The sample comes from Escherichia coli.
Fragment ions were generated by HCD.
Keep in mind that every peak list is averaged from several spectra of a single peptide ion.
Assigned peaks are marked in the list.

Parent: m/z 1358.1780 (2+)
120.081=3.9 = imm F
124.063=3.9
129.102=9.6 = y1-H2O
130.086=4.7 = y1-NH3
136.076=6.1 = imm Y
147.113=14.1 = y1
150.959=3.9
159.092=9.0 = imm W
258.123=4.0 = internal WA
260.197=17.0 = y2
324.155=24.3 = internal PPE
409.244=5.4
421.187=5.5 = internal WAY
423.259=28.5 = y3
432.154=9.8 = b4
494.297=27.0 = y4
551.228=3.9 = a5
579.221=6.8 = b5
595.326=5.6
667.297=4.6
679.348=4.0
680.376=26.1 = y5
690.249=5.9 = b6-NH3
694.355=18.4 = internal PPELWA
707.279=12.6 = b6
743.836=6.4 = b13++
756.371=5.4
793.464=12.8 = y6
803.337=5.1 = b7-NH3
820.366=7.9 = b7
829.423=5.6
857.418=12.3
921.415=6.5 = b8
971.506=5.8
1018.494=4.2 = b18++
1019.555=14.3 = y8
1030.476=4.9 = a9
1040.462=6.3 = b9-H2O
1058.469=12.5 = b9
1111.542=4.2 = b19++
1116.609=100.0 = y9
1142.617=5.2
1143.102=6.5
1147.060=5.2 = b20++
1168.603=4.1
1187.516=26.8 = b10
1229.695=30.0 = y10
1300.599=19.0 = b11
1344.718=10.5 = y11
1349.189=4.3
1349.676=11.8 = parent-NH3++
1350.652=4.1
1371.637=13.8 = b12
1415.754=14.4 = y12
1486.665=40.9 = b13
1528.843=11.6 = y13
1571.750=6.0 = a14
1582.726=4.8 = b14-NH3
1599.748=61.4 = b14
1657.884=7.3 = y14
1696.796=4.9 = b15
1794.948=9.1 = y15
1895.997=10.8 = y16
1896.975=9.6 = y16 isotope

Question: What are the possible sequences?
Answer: MANDFQITHELADLPPELWAYLK
Assignment confidence: 0.99
Other contenders: none found

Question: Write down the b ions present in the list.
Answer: b4, b5, b6, b7, b8, b9, b10, b11, b12, b13, b14, b15, b18, b19 and b20.

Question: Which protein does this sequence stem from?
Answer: Acyl-coenzyme A dehydrogenase (fadE, Q47146), residues 138 to 160.

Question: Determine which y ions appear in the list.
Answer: y1, y2, y3, y4, y5, y6, y8, y9, y10, y11, y12, y13, y14, y15 and y16.